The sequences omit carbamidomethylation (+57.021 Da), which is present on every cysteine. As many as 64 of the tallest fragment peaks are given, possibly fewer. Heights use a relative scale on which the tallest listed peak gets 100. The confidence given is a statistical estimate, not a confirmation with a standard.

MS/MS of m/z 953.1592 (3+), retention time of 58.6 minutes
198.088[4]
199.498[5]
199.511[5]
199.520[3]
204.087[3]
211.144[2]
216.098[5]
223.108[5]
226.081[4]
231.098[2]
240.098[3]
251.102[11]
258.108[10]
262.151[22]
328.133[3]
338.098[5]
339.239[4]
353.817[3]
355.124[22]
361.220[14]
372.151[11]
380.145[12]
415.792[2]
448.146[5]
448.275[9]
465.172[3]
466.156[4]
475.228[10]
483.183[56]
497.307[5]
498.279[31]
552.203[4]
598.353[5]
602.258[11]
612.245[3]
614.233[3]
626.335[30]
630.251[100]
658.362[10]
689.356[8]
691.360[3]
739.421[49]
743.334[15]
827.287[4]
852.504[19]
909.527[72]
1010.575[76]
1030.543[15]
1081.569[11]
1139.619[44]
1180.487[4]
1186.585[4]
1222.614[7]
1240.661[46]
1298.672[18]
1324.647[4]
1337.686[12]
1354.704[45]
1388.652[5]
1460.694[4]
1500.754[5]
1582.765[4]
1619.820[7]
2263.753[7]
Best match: (pyro)-QNEQFIKPIGTTYNTETGILQHVSR 99%
Mass error: +5.3 ppm
Explained intensity: 80%
Cleavages seen: 17 of 24
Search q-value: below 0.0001
Precursor neutral mass: 2856.456 Da
Identified fragments:
ion	m/z
y2 +SR	262.15
y3 +V	361.22
y4 +H	498.28
y5 +Q	626.34
y6 +L	739.42
y7 +I	852.50
y8 +G	909.53
y9 +T	1010.58
y10 +E	1139.62
y11 +T	1240.66
y12 +N	1354.70
b2 +(pyro)-QN	226.08
b3 +E	355.12
b4 +Q	483.18
b5 +F	630.25
b6 +I	743.33
b9 +KPI	1081.57
y12-NH3	1337.69
y13-NH3	1500.75
b3-NH3	338.10
b4-H2O	465.17
b4-NH3	466.16
b5-H2O	612.25
b11-NH3	1222.61
a2	198.09
a5	602.26
internal PI	211.14
internal NT	216.10
internal TE	231.10
internal EQ-H2O	240.10
internal EQ	258.11
internal IKP	339.24
internal NEQ	372.15
Probably co-isolated: VSGKPTPQLTWYLNDEPIEQDSITK, 3+, precursor 953.82. Ions: y4 448.28, y6 691.36, y9 1030.54, y12 1388.65

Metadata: Organism of origin: Schistosoma mansoni. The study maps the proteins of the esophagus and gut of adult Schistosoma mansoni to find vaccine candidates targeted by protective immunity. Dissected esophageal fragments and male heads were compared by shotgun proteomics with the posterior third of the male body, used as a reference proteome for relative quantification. Conditions of this sample: material: esophageal fragment; time: adult, 45 days after mouse infection. Proteins were cut into peptides with trypsin.